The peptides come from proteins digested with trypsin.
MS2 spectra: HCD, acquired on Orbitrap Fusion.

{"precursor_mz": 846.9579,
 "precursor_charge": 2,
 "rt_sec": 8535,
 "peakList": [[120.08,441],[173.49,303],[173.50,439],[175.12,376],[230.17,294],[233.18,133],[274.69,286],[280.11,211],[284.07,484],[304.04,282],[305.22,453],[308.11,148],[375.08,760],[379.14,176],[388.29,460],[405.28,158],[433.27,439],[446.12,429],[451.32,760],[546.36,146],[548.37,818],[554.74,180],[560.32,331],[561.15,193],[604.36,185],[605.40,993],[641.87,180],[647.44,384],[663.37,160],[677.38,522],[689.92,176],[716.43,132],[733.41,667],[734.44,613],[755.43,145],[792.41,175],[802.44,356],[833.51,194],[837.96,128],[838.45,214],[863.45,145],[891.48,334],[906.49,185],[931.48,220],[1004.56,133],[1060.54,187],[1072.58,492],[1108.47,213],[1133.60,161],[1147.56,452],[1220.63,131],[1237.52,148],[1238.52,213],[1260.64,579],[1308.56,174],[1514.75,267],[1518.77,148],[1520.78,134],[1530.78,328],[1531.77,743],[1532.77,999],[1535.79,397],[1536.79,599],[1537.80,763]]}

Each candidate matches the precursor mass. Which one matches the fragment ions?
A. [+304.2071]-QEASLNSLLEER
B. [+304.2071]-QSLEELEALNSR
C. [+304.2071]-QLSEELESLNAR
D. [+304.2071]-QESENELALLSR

Answer: C
Matches among the b and y ions: 4 for A, 11 for B, 13 for C and 4 for D.

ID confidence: secure, 99%
Fragment ions:
  605.40 a3
  1260.64 y11
  305.22 whole tag
  1147.56 y10
  433.27 b1
  175.12 y1
  802.44 y7
  891.48 b5
  560.32 y5
  931.48 y8
  838.45 prec-17^2
  1060.54 y9
  1133.60 b7
  405.28 a1
  546.36 b2
  1004.56 b6
  1220.63 b8
  837.96 prec-18^2